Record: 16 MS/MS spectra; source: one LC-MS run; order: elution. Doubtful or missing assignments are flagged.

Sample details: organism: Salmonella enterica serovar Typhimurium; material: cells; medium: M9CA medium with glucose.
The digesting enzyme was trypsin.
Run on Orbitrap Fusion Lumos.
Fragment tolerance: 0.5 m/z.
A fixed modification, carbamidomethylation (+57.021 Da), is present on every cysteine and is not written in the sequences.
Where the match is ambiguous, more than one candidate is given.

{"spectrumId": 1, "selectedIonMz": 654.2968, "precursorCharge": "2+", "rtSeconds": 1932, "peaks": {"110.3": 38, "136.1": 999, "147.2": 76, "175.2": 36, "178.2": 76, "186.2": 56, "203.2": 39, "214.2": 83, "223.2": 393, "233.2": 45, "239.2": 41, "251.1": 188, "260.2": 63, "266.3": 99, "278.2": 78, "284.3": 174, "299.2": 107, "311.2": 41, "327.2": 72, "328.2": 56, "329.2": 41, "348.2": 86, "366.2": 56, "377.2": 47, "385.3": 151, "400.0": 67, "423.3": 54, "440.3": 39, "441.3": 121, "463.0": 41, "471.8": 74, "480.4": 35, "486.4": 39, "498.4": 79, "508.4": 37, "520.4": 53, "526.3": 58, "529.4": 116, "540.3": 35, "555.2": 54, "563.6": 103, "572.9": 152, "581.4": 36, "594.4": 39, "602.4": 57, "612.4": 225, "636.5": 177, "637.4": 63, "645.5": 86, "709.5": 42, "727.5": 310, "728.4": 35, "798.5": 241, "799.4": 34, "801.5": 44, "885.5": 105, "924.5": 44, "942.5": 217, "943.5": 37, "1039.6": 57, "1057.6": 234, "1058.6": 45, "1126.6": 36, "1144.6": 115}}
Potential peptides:
#1 YSDGSAN(+0.98)NLTHK	0.95
#2 YSDGSANN(+0.98)LTHK	0.05
Precursor error: +0.1 ppm; Share of listed intensity explained: 56%; Bond coverage: 11 of 11; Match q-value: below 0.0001; Precursor neutral mass: 1306.579 Da; Order taken from the database: none
Labelled peaks for the leading candidate:
ion	m/z
y1	147.2
a2	223.2
b2-H2O	233.2
b2	251.1
y2-H2O	266.3
y2	284.3
b3-H2O	348.2
b3	366.2
y3	385.3
b4	423.3
y9²⁺	471.8
y4-H2O	480.4
y4	498.4
y10²⁺	529.4
y11²⁺	572.9
b6	581.4
y5-H2O	594.4
y5	612.4
prec-H2O²⁺	645.5
y6-H2O	709.5
y6	727.5
y6 iso1	728.4
y7	798.5
y7 iso1	799.4
y8	885.5
y9-H2O	924.5
y9	942.5
y9 iso1	943.5
y10-H2O	1039.6
y10	1057.6
y10 iso1	1058.6
y11-H2O	1126.6
y11	1144.6

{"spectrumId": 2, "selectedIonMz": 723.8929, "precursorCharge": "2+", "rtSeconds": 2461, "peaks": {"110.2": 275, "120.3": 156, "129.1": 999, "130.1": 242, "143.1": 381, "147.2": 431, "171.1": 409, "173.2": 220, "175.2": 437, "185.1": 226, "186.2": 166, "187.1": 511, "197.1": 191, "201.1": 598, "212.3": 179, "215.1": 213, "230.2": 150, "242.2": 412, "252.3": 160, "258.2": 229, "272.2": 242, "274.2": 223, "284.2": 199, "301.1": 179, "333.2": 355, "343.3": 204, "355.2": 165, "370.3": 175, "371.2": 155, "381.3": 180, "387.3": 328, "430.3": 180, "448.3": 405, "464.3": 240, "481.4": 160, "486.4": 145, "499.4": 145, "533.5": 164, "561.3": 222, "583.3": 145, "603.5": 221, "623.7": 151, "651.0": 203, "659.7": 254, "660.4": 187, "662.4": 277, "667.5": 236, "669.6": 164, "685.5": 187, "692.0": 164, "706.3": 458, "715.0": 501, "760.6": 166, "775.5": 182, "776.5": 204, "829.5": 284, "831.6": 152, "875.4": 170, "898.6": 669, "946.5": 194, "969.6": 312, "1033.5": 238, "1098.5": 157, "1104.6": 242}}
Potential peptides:
#1 KTIASNAVTIN(+0.98)GEK	0.99
Precursor error: -0.9 ppm; Share of listed intensity explained: 31%; Bond coverage: 10 of 13; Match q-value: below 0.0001; Precursor neutral mass: 1445.771 Da; Order taken from the database: K1-T2, N6-A7, G12-E13
Labelled peaks:
ion	m/z
y1-H2O	129.1
y1	147.2
b2-H2O	212.3
b2	230.2
y2-H2O	258.2
y3	333.2
b3	343.3
y7²⁺	381.3
y4-H2O	430.3
y4	448.3
y5	561.3
b13²⁺ or y13-H2O²⁺	651.0
y6	662.4
prec-H2O²⁺	715.0
y9	946.5
y10	1033.5
y11	1104.6

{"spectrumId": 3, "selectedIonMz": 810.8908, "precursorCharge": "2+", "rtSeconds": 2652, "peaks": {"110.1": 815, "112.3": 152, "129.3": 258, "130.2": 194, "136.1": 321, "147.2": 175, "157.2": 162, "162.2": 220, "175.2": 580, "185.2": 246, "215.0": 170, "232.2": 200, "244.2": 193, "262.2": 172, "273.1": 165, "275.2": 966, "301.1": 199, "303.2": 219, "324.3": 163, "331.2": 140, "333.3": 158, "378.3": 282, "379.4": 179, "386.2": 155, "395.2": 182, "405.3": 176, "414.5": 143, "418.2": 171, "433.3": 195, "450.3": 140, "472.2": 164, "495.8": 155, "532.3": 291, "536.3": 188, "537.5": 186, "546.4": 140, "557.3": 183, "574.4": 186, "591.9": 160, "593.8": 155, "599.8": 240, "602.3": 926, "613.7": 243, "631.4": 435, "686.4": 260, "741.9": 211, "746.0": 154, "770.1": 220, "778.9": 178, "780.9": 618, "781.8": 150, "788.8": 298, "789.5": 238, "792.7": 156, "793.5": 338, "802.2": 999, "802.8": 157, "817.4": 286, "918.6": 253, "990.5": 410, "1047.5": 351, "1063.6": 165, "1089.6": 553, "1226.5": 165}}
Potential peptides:
#1 (+26.02)-IYDRETGEVHYGR	0.85
Precursor error: -1.3 ppm; Share of listed intensity explained: 53%; Bond coverage: 10 of 12; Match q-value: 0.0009; Precursor neutral mass: 1619.767 Da; Order taken from the database: I1-Y2, G7-E8
Labelled peaks:
ion	m/z
imm(H)	110.1
a1	112.3
imm(Y)	136.1
y1-H2O	157.2
y1	175.2
y2	232.2
a2	275.2
b2	303.2
y3	395.2
b3	418.2
y4	532.3
a4	546.4
b4-NH3	557.3
b4	574.4
y10²⁺	602.3
y5	631.4
b5-NH3	686.4
prec-H2O²⁺	802.2
y7	817.4
y8	918.6
b8	990.5
y9	1047.5
b9	1089.6
b10	1226.5

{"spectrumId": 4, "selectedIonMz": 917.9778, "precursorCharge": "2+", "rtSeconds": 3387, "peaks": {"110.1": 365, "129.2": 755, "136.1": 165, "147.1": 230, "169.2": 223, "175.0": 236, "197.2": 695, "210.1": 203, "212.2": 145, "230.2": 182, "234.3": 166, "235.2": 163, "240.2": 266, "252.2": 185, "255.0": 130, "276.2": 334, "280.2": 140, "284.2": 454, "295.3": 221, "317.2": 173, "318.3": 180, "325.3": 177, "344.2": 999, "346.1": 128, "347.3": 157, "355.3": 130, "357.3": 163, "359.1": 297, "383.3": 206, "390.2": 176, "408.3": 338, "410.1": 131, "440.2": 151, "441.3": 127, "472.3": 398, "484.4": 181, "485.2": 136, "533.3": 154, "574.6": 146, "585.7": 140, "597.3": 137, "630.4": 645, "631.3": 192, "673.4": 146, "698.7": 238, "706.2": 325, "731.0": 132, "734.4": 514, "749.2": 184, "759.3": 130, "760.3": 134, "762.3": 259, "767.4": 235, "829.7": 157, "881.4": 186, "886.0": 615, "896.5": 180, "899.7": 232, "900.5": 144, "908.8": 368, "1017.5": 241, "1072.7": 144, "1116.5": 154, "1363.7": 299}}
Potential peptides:
#1 (+26.02)-LGM(+15.99)KPGEAIEHPWVTK	0.85
Precursor error: -2.0 ppm; Share of listed intensity explained: 38%; Bond coverage: 9 of 15; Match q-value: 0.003; Precursor neutral mass: 1833.941 Da; Order taken from the database: L1-G2, P5-I9, V14-T15
Labelled peaks:
ion	m/z
imm(H)	110.1
y1-H2O	129.2
y1	147.1
a2	169.2
b2	197.2
y2-H2O	230.2
b3	344.2
y3	347.3
b4	472.3
y4	533.3
y5	630.4
y5 iso1	631.3
y6	767.4
y7	896.5
prec-H2O²⁺	908.8
y12	1363.7

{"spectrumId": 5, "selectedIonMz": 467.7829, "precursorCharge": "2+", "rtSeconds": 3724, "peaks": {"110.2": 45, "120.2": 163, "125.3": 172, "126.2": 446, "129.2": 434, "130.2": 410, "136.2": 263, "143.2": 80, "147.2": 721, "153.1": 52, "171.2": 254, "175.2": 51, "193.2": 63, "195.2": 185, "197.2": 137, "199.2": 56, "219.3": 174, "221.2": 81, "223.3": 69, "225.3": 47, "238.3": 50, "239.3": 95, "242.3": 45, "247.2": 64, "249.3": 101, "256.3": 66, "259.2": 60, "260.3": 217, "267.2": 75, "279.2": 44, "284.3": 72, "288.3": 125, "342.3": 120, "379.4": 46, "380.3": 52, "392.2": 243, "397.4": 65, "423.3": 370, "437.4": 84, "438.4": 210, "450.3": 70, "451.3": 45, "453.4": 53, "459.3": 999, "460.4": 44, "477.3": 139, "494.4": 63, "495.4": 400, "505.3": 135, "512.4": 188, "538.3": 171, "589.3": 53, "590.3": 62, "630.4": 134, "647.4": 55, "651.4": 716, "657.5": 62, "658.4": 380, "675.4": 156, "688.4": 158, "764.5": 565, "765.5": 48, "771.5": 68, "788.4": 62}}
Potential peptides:
#1 (+42.01)-KLLDYLK	0.45
#2 (+42.01)-KIIDYIK	0.45
Precursor neutral mass: 933.551 Da
Labelled peaks for the leading candidate:
ion	m/z
y1-H2O	129.2
imm(Y)	136.2
a1	143.2
y1	147.2
b1	171.2
y2-H2O	242.3
a2	256.3
y2	260.3
b2-NH3	267.2
b2	284.3
b3-H2O	379.4
b3-NH3	380.3
b3	397.4
y3	423.3
b4-H2O	494.4
b4-NH3	495.4
b4	512.4
y4	538.3
a5	647.4
y5	651.4
b5-H2O	657.5
b5-NH3	658.4
b5	675.4
y6	764.5
y6 iso1	765.5
b6-NH3	771.5
b6	788.4

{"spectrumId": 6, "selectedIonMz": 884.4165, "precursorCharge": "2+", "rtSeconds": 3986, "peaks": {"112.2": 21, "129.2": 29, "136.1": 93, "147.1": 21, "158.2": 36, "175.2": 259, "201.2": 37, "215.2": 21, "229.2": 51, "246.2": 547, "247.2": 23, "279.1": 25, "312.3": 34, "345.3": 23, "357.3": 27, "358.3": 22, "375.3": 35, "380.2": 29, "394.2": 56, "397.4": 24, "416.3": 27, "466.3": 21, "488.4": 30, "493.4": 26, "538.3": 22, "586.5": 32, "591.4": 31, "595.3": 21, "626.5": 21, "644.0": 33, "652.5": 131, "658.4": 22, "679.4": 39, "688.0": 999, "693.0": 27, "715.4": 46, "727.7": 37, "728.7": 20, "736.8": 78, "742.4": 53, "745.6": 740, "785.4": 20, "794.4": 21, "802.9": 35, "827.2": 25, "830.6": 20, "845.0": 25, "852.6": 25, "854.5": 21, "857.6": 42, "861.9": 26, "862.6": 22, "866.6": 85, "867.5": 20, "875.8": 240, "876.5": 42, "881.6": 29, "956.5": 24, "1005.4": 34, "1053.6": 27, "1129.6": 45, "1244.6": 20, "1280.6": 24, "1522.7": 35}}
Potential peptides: not identified
Precursor neutral mass: 1766.818 Da

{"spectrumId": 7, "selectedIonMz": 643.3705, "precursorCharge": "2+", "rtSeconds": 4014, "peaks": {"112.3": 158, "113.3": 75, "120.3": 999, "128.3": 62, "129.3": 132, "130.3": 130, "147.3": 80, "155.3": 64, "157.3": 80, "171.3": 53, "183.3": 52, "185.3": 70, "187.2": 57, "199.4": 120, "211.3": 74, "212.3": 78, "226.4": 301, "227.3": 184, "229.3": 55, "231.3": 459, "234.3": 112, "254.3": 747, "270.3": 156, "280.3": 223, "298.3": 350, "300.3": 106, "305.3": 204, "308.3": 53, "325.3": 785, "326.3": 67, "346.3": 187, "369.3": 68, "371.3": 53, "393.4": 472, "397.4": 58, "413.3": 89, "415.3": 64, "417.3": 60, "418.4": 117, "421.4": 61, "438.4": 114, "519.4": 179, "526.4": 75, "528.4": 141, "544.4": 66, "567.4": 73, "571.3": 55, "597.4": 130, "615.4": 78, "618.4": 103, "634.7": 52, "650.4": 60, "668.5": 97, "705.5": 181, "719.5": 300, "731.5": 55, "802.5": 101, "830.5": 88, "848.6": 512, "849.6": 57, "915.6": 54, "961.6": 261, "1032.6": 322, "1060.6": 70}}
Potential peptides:
#1 (+26.02)-INALETVTIASK	0.85
Precursor error: -1.9 ppm; Share of listed intensity explained: 47%; Bond coverage: 10 of 11; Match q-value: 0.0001; Precursor neutral mass: 1284.726 Da; Order taken from the database: I1-N2
Labelled peaks:
ion	m/z
a1	112.3
y1-H2O	129.3
y1	147.3
a2	226.4
y2	234.3
b2	254.3
y3	305.3
b3-NH3	308.3
b3	325.3
y4	418.4
b4-NH3	421.4
b4	438.4
y5	519.4
b5	567.4
y6	618.4
b6-H2O	650.4
b6	668.5
y7	719.5
y8-H2O	830.5
y8	848.6
y8 iso1	849.6
y9	961.6
y10	1032.6

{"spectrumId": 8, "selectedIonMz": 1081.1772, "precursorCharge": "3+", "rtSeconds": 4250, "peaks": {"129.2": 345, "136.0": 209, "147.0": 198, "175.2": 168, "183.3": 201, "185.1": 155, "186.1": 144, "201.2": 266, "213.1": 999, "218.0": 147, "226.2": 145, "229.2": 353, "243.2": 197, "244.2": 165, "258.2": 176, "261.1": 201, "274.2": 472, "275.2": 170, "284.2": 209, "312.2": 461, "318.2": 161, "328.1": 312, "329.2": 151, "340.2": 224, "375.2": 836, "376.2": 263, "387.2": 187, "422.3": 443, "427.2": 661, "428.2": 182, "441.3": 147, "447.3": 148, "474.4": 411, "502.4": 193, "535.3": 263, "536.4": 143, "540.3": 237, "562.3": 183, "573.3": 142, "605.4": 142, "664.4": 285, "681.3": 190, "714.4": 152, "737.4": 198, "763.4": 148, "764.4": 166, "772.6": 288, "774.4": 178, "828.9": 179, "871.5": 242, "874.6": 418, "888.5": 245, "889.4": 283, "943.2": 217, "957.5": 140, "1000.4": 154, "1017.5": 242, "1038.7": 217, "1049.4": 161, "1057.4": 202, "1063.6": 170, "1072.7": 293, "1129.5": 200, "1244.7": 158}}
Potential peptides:
#1 LDPDVDTGDSDNRN(+0.98)GQALLDLQNSNVVGGNK	0.55
#2 LDPDVDTGDSDN(+0.98)RNGQALLDLQNSNVVGGNK	0.10
#3 LDPDVDTGDSDNRNGQ(+0.98)ALLDLQNSNVVGGNK	0.05
#4 LDPDVDTGDSDNRNGQALLDLQN(+0.98)SNVVGGNK	0.05
Precursor neutral mass: 3240.510 Da
Labelled peaks for the leading candidate:
ion	m/z
y1-H2O	129.2
y1	147.0
a2	201.2
b2	229.2
y2	261.1
y3	318.2
b6²⁺	328.1
y4	375.2
y4 iso1	376.2
b4	441.3
y5	474.4
b5	540.3
y6	573.3
y8	774.4
y9-NH3	871.5
y9	888.5
b18²⁺	943.2
y11	1129.5
y12	1244.7

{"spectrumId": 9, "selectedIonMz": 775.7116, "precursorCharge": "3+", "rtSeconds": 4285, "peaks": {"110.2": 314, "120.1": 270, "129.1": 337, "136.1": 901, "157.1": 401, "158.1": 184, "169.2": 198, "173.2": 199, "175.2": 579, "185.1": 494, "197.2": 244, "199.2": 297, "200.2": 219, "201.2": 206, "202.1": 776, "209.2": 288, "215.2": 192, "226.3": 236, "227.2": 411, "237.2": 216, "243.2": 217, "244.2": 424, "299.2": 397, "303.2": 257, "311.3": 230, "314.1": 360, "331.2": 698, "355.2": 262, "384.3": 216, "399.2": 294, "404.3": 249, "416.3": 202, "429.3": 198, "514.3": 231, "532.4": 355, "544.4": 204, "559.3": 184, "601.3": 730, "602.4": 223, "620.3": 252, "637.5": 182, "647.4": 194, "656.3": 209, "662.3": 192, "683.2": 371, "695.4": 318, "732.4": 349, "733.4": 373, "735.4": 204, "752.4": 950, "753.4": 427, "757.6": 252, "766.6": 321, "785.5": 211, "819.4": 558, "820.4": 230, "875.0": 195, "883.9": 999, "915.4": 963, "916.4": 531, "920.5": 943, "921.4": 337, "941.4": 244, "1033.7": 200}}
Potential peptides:
#1 SNELDPVNHGDLITSMGQLQR selected as M+1	0.60
#2 SNELDPVN(+0.98)HGDLITSMGQLQR	0.30
Precursor neutral mass: 2324.113 Da (M+1 peak)
Labelled peaks for the leading candidate:
ion	m/z
imm(H)	110.2
y1-H2O	157.1
y1	175.2
b2-NH3	185.1
b2	202.1
y2	303.2
b3-NH3	314.1
b3	331.2
y3-NH3	399.2
y3	416.3
b10²⁺	532.4
y4	544.4
b5	559.3
y5	601.3
y5 iso1	602.4
b12-H2O²⁺	637.5
b6	656.3
y6	732.4
y14²⁺	785.5
y7	819.4
y7 iso1	820.4
y16²⁺	883.9
y8	920.5
y8 iso1	921.4
y17²⁺	941.4
y9	1033.7

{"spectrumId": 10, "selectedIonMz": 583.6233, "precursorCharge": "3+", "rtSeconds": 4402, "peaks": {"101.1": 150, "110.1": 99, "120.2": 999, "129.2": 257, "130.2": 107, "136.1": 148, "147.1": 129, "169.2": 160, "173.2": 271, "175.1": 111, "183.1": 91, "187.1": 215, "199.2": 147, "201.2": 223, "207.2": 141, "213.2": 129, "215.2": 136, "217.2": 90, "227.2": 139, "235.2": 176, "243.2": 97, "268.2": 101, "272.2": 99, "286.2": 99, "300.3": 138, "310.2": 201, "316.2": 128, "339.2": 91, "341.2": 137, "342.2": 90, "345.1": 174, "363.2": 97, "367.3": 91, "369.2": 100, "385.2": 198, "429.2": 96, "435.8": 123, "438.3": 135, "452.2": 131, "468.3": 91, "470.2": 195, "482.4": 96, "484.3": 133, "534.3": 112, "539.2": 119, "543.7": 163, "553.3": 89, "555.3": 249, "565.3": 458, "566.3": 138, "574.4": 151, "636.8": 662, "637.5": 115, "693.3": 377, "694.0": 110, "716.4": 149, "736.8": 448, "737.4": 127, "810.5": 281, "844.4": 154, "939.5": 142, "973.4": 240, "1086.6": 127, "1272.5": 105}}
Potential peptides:
#1 GAFSIGEIEQYDKYK selected as M+1	0.99
Share of listed intensity explained: 45%; Bond coverage: 12 of 14; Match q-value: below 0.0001; Precursor neutral mass: 1747.848 Da (M+1 peak); Order taken from the database: G1-A2, G6-E7
Labelled peaks:
ion	m/z
a2	101.1
imm(F)	120.2
b2 or y1-H2O	129.2
imm(Y)	136.1
y1	147.1
y2	310.2
b4-H2O	345.1
b4	363.2
y3	438.3
y8²⁺	543.7
y4	553.3
y10²⁺	636.8
y11²⁺	693.3
y5	716.4
y12²⁺	736.8
y13²⁺	810.5
y6	844.4
y7	973.4
y8	1086.6
y10	1272.5

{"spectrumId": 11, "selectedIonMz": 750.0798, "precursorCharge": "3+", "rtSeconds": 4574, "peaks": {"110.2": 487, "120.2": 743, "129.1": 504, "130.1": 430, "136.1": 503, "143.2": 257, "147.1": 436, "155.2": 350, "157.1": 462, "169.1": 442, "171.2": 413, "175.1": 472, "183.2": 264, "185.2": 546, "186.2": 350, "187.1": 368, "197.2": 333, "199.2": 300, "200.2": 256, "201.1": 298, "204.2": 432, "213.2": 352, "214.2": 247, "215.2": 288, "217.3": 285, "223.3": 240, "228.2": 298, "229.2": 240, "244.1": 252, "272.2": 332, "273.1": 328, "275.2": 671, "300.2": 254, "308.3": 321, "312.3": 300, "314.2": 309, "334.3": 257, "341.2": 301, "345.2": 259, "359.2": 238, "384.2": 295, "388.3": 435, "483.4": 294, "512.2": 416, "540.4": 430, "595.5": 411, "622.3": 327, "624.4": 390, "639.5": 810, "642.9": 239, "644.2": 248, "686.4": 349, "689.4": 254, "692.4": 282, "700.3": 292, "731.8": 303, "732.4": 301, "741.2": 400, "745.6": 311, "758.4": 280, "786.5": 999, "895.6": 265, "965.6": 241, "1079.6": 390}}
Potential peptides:
#1 (+26.02)-KLNSAVFPSAQGGPLMHVIAGK	0.80
Precursor neutral mass: 2247.218 Da
Labelled peaks:
ion	m/z
imm(H)	110.2
imm(F)	120.2
y1-H2O	129.1
y1	147.1
b1	155.2
y2	204.2
y5²⁺	244.1
y3	275.2
y4	388.3
y9²⁺	483.4
b5 or y11²⁺	540.4
y6	624.4
b6	639.5
y15²⁺	731.8
b7	786.5
y9	965.6
y11	1079.6

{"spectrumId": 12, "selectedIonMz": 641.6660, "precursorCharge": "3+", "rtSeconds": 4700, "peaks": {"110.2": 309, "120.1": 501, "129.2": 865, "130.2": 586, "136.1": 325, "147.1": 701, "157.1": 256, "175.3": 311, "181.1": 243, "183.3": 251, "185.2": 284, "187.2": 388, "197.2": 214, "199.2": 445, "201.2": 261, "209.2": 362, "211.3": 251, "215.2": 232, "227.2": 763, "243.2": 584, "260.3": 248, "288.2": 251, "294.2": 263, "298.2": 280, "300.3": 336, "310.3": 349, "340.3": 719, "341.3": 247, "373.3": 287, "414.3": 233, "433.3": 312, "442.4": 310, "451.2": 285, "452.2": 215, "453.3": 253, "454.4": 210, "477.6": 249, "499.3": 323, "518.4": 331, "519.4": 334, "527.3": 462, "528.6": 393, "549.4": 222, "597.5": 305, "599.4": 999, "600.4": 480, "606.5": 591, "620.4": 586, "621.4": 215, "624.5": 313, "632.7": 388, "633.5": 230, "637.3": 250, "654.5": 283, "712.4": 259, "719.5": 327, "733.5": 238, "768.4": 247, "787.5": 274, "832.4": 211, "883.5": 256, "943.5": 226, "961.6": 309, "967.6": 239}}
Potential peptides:
#1 EYDHIKD(-18.01)VNDLPELLK	0.40
#2 EYDHIKDVND(-18.01)LPELLK	0.30
#3 EYD(-18.01)HIKDVNDLPELLK	0.10
Precursor neutral mass: 1921.976 Da
Labelled peaks for the leading candidate:
ion	m/z
imm(H)	110.2
y1-H2O	129.2
imm(Y)	136.1
y1	147.1
y2	260.3
y5²⁺	300.3
y3	373.3
y7²⁺	414.3
b7²⁺ or b11³⁺	442.4
y5	599.4
y5 iso1	600.4
b10²⁺	606.5
y11²⁺	633.5
y6	712.4
b6-H2O	768.4
b14²⁺	832.4
b7	883.5

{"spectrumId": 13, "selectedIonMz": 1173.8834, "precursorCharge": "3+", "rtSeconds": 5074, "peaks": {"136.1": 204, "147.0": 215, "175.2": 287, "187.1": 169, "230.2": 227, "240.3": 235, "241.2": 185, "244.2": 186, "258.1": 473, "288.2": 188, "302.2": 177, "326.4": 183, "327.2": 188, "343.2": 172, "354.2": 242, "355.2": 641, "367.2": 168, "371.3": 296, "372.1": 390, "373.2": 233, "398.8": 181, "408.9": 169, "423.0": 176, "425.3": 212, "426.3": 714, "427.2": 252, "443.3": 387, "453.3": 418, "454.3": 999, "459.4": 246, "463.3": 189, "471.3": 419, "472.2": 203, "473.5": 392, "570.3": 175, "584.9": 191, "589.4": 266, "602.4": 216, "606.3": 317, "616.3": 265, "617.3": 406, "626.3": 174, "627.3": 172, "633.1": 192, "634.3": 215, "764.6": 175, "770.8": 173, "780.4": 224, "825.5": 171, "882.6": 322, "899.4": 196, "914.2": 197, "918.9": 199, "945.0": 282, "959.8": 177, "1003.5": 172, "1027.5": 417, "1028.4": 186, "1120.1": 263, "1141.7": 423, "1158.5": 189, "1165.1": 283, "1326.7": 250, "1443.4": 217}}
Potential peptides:
#1 QENVYYYITTLNENYHM(+15.99)PAMPAGAEEGIRK selected as M+1	0.85
Share of listed intensity explained: 37%; Bond coverage: 9 of 29; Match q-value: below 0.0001; Precursor neutral mass: 3518.628 Da (M+1 peak); Order taken from the database: Q1-E2, Y6-M17, P18-A19, P21-E25, G27-K30
Labelled peaks:
ion	m/z
imm(Y)	136.1
a2	230.2
b2	258.1
b3-H2O	354.2
b3-NH3	355.2
b3	372.1
b4-H2O	453.3
b4	471.3
y4	473.5
y5	602.4
a5	606.3
b5-H2O	616.3
b5-NH3	617.3
b5	634.3
b6-NH3	780.4
y10	1027.5
y10 iso1	1028.4
y11	1158.5
y13	1326.7
y25²⁺	1443.4

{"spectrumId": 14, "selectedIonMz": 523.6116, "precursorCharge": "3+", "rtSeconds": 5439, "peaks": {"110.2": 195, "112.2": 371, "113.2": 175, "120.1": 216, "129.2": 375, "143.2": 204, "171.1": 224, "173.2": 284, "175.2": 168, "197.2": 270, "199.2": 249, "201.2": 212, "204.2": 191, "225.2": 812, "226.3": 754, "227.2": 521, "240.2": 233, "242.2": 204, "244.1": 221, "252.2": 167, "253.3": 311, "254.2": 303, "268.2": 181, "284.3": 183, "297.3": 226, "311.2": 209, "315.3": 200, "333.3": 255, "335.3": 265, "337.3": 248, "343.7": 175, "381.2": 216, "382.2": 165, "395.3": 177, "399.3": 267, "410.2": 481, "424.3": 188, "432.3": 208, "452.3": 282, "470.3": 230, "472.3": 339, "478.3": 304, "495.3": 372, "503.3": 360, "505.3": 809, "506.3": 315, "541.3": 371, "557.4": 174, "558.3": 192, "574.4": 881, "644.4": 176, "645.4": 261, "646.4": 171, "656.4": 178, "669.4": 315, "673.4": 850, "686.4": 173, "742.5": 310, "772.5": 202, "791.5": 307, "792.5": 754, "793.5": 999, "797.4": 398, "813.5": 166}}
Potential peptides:
#1 SLTD(-18.01)AAQQVVAAVEGK	0.50
#2 SLT(-18.01)DAAQQVVAAVEGK	0.35
Precursor neutral mass: 1567.813 Da
Labelled peaks for the leading candidate:
ion	m/z
a2	173.2
b2	201.2
y2	204.2
y5²⁺	252.2
y3	333.3
y7²⁺	337.3
b4-H2O	381.2
b4	399.3
y4	432.3
b5	470.3
y5	503.3
b6	541.3
y6-NH3	557.4
y6	574.4
y7-NH3	656.4
b7	669.4
y7	673.4
y8	772.5
b8	797.4

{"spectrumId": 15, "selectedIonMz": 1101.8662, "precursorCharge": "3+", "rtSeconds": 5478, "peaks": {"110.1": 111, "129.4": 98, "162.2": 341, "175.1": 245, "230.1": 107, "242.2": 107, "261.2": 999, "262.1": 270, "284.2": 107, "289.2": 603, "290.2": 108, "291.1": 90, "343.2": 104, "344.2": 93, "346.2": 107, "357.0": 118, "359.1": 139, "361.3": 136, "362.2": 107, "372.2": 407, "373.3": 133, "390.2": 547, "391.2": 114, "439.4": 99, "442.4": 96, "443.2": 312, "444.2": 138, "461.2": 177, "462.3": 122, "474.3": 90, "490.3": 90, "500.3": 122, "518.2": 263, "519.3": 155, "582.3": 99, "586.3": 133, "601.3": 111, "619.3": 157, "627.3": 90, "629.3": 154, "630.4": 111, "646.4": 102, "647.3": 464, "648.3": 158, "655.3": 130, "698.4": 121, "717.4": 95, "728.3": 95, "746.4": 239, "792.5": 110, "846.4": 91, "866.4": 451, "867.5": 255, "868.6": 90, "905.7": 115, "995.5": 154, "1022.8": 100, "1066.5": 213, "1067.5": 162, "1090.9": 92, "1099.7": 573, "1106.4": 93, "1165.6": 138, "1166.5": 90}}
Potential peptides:
#1 (+26.02)-VYTAGEVFNVPGHSEFHLQVAEPASYLCR	0.90
Precursor error: -1.5 ppm; Share of listed intensity explained: 64%; Bond coverage: 14 of 28; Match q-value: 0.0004; Precursor neutral mass: 3302.577 Da; Order taken from the database: V1-Y2, F8-V10, P11-G12, H13-Q19, P23-A24, S25-C28
Labelled peaks:
ion	m/z
imm(H)	110.1
y1	175.1
a2	261.2
b2	289.2
b3-H2O	372.2
b3-H2O iso1	373.3
b3	390.2
b3 iso1	391.2
b4-H2O	443.2
b4	461.2
a5	490.3
b5-H2O	500.3
b5	518.2
a6	619.3
b6-H2O	629.3
b6	647.3
b6 iso1	648.3
y5	698.4
b7	746.4
y7	866.4
y7 iso1	867.5
y8	995.5
y17²⁺	1022.8
y9	1066.5
y9 iso1	1067.5
y19²⁺	1099.7
y10	1165.6
y10 iso1	1166.5

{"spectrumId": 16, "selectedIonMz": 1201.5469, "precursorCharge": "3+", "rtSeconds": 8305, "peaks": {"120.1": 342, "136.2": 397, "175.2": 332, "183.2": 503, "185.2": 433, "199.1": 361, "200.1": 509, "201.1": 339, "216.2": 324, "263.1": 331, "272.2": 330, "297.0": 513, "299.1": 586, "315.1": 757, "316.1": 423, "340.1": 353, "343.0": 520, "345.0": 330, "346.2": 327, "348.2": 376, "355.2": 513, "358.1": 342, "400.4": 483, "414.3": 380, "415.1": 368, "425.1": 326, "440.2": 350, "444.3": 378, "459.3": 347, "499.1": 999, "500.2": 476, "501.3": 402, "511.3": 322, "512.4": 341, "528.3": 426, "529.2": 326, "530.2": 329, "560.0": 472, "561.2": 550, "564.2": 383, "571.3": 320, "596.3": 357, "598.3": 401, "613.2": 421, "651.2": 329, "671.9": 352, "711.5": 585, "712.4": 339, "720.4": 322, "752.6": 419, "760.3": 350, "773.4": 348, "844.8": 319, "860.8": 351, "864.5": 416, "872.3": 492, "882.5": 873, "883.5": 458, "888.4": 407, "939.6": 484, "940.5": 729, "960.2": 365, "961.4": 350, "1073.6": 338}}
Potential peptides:
#1 AEAMAM(+15.99)GFTHAACGPFVRSSYHADMQAKGEEVK selected as M+2	0.35
#2 AEAM(+15.99)AMGFTHAACGPFVRSSYHADMQAKGEEVK selected as M+2	0.15
Precursor neutral mass: 3601.619 Da (M+2 peak)
Labelled peaks for the leading candidate:
ion	m/z
imm(F)	120.1
imm(Y)	136.2
b3	272.2
y5	561.2
y7	760.3
y8	888.4